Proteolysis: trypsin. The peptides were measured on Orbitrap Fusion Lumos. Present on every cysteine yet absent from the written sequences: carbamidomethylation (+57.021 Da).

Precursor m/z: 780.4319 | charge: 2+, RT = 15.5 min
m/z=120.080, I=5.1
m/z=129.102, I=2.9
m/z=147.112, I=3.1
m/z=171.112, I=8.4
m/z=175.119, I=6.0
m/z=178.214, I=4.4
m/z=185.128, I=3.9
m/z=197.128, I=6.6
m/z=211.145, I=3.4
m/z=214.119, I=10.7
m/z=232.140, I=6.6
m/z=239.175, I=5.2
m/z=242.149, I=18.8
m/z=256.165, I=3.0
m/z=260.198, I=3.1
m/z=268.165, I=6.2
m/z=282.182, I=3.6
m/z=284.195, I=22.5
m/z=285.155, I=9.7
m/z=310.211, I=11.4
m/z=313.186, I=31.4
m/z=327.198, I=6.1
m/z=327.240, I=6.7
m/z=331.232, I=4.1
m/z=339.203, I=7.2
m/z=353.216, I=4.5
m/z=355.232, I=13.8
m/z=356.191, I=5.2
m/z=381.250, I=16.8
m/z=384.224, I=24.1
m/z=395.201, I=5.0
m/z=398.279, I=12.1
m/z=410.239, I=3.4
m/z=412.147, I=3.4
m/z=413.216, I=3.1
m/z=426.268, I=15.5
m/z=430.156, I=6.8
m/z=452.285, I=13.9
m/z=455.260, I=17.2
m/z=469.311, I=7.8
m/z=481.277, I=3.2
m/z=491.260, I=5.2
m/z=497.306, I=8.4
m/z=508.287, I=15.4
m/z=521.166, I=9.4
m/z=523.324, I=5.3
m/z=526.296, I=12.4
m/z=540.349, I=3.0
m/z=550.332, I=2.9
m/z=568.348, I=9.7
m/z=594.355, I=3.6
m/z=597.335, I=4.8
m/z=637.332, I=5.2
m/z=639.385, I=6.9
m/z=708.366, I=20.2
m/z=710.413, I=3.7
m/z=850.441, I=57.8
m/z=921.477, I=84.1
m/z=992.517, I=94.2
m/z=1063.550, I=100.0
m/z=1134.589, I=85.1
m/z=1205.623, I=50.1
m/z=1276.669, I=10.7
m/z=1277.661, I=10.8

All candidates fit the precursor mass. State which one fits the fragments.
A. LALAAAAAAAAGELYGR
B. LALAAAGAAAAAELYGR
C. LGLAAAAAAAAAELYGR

Answer: C (LGLAAAAAAAAAELYGR). Looking at matched b and y ions, we get 6 for A, 13 for B and 21 for C.

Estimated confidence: 99%
Annotated peaks: 175.119 y1 +R, 232.140 y2 +G, 395.201 y3 +Y, 508.287 y4 +L, 637.332 y5 +E, 708.366 y6 +A, 850.441 y8 +AA, 921.477 y9 +A, 992.517 y10 +A, 1063.550 y11 +A, 1134.589 y12 +A, 1205.623 y13 +A, 1276.669 y14 +A, 171.112 b2 +LG, 284.195 b3 +L, 355.232 b4 +A, 426.268 b5 +A, 497.306 b6 +A, 568.348 b7 +A, 639.385 b8 +A, 710.413 b9 +A, 491.260 y4-17, 550.332 b7-18, 327.240 a4, 469.311 a6, 540.349 a7, 185.128 LA internal, 214.119 AAA internal, 242.149 GLA internal, 256.165 LAA internal, 285.155 AAAA internal, 313.186 GLAA internal